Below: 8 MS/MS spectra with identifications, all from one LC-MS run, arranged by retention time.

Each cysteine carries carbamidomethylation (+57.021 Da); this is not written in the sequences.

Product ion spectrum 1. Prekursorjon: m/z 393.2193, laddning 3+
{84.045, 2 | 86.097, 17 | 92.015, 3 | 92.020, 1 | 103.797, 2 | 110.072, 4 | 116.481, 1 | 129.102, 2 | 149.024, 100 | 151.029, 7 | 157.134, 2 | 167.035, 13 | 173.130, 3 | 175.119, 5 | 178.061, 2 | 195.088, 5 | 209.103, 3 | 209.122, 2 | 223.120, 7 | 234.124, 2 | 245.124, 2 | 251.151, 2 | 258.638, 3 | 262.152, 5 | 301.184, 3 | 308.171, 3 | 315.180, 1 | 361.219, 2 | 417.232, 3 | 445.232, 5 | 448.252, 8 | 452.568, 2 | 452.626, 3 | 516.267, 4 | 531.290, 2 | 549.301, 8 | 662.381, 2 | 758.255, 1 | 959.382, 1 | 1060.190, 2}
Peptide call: GHLHALTSVSR, 99%
Chemical formula: C50H84N18O15; Calculated monoisotopic mass: 1176.6364 Da; Precursor error: -0.2 ppm; Bond coverage: 9 of 10; Residues whose order the peaks leave open: G1-H2
Ions assigned:
mz,ion
86.097,immonium L/I
110.072,immonium H
175.119,y1
195.088,b2
223.120,b4(2+)
245.124,y2-NH3
258.638,b5(2+)
262.152,y2
308.171,b3
315.180,b6(2+)
361.219,y3
445.232,b4
448.252,y4
516.267,b5
531.290,y5-H2O
549.301,y5
662.381,y6

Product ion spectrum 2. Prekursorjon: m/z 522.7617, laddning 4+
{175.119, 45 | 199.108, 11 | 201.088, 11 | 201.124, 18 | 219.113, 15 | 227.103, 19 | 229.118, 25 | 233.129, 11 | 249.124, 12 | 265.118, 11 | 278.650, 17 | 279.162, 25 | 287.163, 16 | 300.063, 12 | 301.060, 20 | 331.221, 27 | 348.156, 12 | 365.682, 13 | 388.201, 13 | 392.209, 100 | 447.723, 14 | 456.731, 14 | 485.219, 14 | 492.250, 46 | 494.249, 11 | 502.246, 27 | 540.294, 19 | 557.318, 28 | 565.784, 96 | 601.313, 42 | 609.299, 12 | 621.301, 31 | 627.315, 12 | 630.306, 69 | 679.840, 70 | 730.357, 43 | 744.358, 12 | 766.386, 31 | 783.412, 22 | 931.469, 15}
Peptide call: CKVNVEVEFAEPEPERR, 99%
Chemical formula: C89H142N26O30S; Calculated monoisotopic mass: 2087.0106 Da; Precursor error: +3.4 ppm; Bond coverage: 12 of 16; Residues whose order the peaks leave open: C1-V3, P12-E13, P14-E15
Ions assigned:
mz,ion
175.119,y1
199.108,internal EP-CO
201.088,internal AE
201.124,internal VE-CO
219.113,internal FA
227.103,internal EP
229.118,internal VE
279.162,y4(2+)
331.221,y2
348.156,internal EFA
365.682,b6(2+)
388.201,b3
392.209,y6(2+)
447.723,y7-H2O(2+)
456.731,y7(2+)
485.219,b4-NH3
492.250,y8(2+)
502.246,b4
540.294,y4-NH3
557.318,y4
565.784,y9(2+)
601.313,b5
609.299,internal PEPER
621.301,y10-H2O(2+)
630.306,y10(2+)
679.840,y11(2+)
730.357,b6
744.358,y12(2+)
766.386,y6-NH3
783.412,y6

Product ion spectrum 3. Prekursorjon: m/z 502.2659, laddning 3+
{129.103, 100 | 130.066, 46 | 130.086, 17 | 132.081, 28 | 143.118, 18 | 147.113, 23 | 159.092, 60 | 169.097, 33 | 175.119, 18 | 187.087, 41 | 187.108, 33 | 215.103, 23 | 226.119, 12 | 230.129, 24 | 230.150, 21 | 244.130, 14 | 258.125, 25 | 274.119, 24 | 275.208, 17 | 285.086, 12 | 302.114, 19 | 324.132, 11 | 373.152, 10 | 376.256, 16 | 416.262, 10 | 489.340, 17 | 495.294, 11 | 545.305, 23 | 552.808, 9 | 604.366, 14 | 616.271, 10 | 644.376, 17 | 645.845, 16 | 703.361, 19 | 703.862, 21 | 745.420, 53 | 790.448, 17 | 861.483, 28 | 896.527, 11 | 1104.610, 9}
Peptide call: VDWDKAWDITKK, 99%
Chemical formula: C70H105N17O20; Calculated monoisotopic mass: 1503.7722 Da; Precursor error: +2.5 ppm; Bond coverage: 11 of 11; Residues whose order the peaks leave open: none
Ions assigned:
mz,ion
129.103,y1-H2O
130.086,y1-NH3
147.113,y1
159.092,immonium W
187.108,a2
215.103,b2
275.208,y2
373.152,internal AWD
376.256,y3
489.340,y4
495.294,y8(2+)
552.808,y9(2+)
604.366,y5
645.845,y10(2+)
703.361,y11(2+)
703.862,y11(2+) iso1
790.448,y6
861.483,y7
1104.610,y9

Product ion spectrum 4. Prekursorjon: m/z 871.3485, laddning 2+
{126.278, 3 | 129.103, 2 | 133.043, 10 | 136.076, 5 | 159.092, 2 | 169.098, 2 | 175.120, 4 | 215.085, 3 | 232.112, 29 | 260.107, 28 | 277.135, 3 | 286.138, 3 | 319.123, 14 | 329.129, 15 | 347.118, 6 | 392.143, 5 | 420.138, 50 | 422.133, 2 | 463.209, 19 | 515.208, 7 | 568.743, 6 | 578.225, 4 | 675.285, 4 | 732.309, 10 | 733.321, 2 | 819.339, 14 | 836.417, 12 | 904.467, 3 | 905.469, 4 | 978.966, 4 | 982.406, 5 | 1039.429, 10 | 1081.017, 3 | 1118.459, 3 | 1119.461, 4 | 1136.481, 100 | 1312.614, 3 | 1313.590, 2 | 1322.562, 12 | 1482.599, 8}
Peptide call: CVCWPGYSGPDCGAR, 99%
Chemical formula: C72H104N22O23S3; Calculated monoisotopic mass: 1740.6807 Da; Precursor error: +1.0 ppm; Bond coverage: 10 of 14; Residues whose order the peaks leave open: C1-V2, P10-D11, C12-A14
Ions assigned:
mz,ion
133.043,a1
136.076,immonium Y
159.092,immonium W
175.120,y1
232.112,a2
260.107,b2
319.123,internal CW-CO
347.118,internal CW
392.143,a3
420.138,b3
463.209,y4
568.743,y11(2+)
675.285,y6
732.309,y7
819.339,y8
982.406,y9
1039.429,y10
1119.461,y11-NH3
1136.481,y11
1322.562,y12
1482.599,y13

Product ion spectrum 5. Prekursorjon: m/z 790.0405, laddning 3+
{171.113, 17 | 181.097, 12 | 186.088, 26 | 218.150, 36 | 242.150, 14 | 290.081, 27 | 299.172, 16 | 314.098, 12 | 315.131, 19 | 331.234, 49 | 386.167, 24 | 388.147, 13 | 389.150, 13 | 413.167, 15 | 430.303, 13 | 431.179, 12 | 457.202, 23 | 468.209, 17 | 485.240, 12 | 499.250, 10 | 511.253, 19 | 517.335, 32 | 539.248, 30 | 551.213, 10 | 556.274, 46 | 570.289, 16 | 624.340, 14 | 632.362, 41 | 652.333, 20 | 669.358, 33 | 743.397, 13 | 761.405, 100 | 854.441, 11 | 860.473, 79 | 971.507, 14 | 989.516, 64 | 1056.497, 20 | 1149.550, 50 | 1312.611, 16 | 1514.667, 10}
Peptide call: VAAENAIGQSDYCEVEDSVLAK, 99%
Chemical formula: C99H158N26O39S; Calculated monoisotopic mass: 2367.0900 Da; Precursor error: +4.1 ppm; Bond coverage: 16 of 21; Residues whose order the peaks leave open: V1-A2, E4-N5, G8-Q9, S10-D11, A21-K22
Ions assigned:
mz,ion
171.113,b2
186.088,internal NA
218.150,y2
242.150,b3
290.081,internal CE
299.172,internal NAI
315.131,internal AEN
331.234,y3
386.167,internal AAEN
388.147,internal GQSD
389.150,internal CEV
430.303,y4
431.179,internal VEDS
468.209,b5-NH3
485.240,b5
517.335,y5
539.248,b6-NH3
556.274,b6
632.362,y6
652.333,b7-NH3
669.358,b7
743.397,y7-H2O
761.405,y7
854.441,b9
860.473,y8
971.507,y9-H2O
989.516,y9
1056.497,b11
1149.550,y10
1312.611,y11
1514.667,y13

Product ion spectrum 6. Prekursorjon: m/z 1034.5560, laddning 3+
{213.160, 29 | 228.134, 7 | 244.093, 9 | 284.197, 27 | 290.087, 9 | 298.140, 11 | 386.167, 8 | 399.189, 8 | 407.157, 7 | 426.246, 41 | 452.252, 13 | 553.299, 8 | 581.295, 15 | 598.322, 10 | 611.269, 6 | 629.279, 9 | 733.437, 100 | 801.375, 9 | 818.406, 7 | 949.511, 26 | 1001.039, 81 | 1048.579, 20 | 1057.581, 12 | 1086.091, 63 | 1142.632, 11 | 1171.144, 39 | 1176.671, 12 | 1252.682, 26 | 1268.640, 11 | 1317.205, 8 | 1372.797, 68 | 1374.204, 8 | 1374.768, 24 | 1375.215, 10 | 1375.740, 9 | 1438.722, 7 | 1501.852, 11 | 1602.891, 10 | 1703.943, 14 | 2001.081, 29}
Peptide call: VLAANEYGIGLPAETTEPVKVSEPPLPPGR, 99%
Chemical formula: C140H225N35O44; Calculated monoisotopic mass: 3100.6445 Da; Precursor error: +0.5 ppm; Bond coverage: 18 of 29; Residues whose order the peaks leave open: V1-L2, A4-N5, P12-E14, P18-V19, S22-E23, P24-L26, P27-R30
Ions assigned:
mz,ion
213.160,b2
228.134,internal GIG
244.093,internal NE
284.197,b3
298.140,internal PAE
386.167,internal AANE
399.189,internal PAET
407.157,internal NEY
426.246,y4
452.252,b5-NH3
581.295,b6-NH3
598.322,b6
629.279,internal PAETTE
733.437,y7
801.375,b8-NH3
818.406,b8
949.511,y9
1001.039,y19(2+)
1048.579,y10
1057.581,y20(2+)
1086.091,y21(2+)
1142.632,y22(2+)
1171.144,y23(2+)
1176.671,y11
1252.682,y24(2+)
1317.205,y25(2+)
1372.797,y13
1501.852,y14
1602.891,y15
1703.943,y16
2001.081,y19

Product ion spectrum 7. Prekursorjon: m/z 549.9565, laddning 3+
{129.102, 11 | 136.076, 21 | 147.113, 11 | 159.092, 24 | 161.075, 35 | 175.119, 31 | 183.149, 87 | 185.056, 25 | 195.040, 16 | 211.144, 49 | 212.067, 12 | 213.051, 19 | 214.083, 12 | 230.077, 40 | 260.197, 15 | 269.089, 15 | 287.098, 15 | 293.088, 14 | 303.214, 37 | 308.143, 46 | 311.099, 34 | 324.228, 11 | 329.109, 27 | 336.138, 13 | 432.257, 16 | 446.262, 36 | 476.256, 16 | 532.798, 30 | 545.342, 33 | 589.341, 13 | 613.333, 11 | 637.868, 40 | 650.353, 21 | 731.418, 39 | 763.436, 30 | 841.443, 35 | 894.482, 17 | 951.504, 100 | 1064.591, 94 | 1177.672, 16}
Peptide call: DNGSPILGYWLEKR, 99%
Chemical formula: C75H114N20O22; Calculated monoisotopic mass: 1646.8417 Da; Precursor error: +3.6 ppm; Bond coverage: 12 of 13; Residues whose order the peaks leave open: D1-N2
Ions assigned:
mz,ion
136.076,immonium Y
159.092,immonium W
175.119,y1
183.149,internal PI-CO
211.144,internal PI
212.067,b2-H2O
213.051,b2-NH3
230.077,b2
269.089,b3-H2O
287.098,b3
303.214,y2
324.228,internal PIL
432.257,y3
476.256,y7(2+)
532.798,y8(2+)
545.342,y4
589.341,y9(2+)
637.868,y10(2+)
731.418,y5
894.482,y6
951.504,y7
1064.591,y8
1177.672,y9

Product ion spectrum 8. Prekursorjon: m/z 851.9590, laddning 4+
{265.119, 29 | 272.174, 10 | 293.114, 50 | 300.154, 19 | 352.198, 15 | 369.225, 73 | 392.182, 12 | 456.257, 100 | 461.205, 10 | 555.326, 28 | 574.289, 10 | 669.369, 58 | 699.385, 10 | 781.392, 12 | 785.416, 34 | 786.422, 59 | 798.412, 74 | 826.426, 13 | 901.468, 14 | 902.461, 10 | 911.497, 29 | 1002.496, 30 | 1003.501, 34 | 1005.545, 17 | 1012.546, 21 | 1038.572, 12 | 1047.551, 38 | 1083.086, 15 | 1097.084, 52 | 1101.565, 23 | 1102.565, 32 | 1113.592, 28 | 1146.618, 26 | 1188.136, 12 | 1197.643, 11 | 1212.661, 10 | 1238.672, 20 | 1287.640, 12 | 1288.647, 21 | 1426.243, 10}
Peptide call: YEVSIYALKDTLTSRPAQGVVTTLENVSPPR, 90%
Chemical formula: C151H246N40O49; Calculated monoisotopic mass: 3403.7987 Da; Precursor error: +2.4 ppm; Bond coverage: 13 of 30; Residues whose order the peaks leave open: Y1-E2, S4-G19, P30-R31
Ions assigned:
mz,ion
265.119,a2
272.174,y2
293.114,b2
352.198,y3-NH3
369.225,y3
392.182,b3
456.257,y4
461.205,b4-H2O
555.326,y5
574.289,b5-H2O
669.369,y6
781.392,y7-NH3
798.412,y7
911.497,y8
1012.546,y9
1047.551,b19(2+)
1097.084,b20(2+)
1113.592,y10
1146.618,b21(2+)
1188.136,b22-H2O(2+)
1212.661,y11

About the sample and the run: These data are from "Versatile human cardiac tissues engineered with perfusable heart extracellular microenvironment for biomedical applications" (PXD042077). The sample was taken from Sus scrofa domesticus. Recorded for this sample: material: decellularized heart extracellular matrix hydrogel. The digesting enzyme was trypsin. Which instrument and fragmentation? Q Exactive HF and HCD.